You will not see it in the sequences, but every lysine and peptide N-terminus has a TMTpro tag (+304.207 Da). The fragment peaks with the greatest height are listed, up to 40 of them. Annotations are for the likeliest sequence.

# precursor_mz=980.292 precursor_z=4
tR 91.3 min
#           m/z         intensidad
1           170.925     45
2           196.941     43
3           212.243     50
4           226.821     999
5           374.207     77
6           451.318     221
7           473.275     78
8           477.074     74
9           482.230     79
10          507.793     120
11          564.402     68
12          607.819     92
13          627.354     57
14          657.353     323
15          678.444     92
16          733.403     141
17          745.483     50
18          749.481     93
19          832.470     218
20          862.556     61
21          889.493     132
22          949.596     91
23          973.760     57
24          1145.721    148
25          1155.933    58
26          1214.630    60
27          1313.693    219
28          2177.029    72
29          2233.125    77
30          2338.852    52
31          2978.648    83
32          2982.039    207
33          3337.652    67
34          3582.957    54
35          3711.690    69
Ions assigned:
451.318  y1
1313.693  b10
832.470  b5
1145.721  y8
733.403  b4
889.493  b6
749.481  y4
678.444  y3
949.596  y6
473.275  int VPYI
374.207  int PYI
564.402  y2
1214.630  b9
Putative peptide: GIEEVGPNNVPYIVATITSNSAGGQPVSLANLK
Conf.: 90%
Not ruled out: none found
PTMs: only the fixed ones
Formula: C161[13C]14H287N41[15N]4O55
Theoretical neutral mass: 3917.1395 Da
Share of listed intensity explained: 37%

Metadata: enzyme=trypsin. Which instrument? Orbitrap Fusion Lumos.